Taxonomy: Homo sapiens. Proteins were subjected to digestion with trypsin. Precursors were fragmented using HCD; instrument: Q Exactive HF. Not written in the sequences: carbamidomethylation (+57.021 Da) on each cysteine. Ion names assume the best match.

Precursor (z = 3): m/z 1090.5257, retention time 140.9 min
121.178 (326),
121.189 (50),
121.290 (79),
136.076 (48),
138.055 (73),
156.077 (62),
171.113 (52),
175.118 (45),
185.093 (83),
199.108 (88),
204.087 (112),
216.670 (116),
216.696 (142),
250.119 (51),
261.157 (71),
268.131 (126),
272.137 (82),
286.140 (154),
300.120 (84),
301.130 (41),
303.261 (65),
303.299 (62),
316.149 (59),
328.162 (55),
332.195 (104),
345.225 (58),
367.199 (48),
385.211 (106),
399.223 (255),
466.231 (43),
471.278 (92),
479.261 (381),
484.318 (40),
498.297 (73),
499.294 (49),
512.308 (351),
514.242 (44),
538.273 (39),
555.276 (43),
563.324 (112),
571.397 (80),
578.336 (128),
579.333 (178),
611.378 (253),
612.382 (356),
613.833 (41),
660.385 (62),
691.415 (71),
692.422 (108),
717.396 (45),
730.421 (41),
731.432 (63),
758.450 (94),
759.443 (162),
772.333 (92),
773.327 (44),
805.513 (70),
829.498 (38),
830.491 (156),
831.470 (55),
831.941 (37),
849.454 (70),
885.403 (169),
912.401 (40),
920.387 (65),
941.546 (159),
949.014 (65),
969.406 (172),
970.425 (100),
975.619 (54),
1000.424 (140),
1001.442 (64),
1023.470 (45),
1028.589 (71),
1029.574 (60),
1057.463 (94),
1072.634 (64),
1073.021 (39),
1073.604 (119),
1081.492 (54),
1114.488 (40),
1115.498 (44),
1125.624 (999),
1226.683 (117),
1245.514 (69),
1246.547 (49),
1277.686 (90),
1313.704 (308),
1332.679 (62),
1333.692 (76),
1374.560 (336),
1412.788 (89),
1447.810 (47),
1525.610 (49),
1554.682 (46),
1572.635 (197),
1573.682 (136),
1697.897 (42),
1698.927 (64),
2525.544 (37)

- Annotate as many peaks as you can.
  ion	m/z
y(1) +R	175.118
y(3) +GL	345.225
y(5) +LL	571.397
y(9)	941.546
y(9)++	471.278
y(10) +S	1028.589
y(11) +P	1125.624
y(11)++	563.324
y(12) +T	1226.683
y(12)++	613.833
y(13) +S	1313.704
y(14) +V	1412.788
y(17) +PST	1697.897
y(17)++	849.454
b(2) +RD	272.137
b(7)	772.333
b(8) +I	885.403
b(9) +N[Deamidated]	1000.424
b(10) +G	1057.463
b(11) +G	1114.488
b(12) +M	1245.514
b(13) +E	1374.560
b(15) +PT	1572.635
b(18)-H2O++	920.387
b(19)-NH3++	970.425
IN[Deamidated]G internal	286.140
DPS internal	300.120
PSTV internal	385.211
DLLG internal	399.223
b(11) isotope	1115.498

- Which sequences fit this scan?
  {"RDPSSNDIN[Deamidated]GGMEPTPSTVSTPSPSADLLGLR": "secure, 99%"}

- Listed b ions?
  b2, b7, b8, b9, b10, b11, b12, b13 and b15.

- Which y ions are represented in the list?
  y1, y3, y5, y9, y10, y11, y12, y13, y14 and y17.

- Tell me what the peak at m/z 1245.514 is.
  The peak at m/z 1245.514 is b(12): the first 12 residues (RDPSSNDINGGM), charge 1+.

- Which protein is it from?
  AP-2 complex subunit alpha-1 (AP2A1, O95782), residues 633 to 664.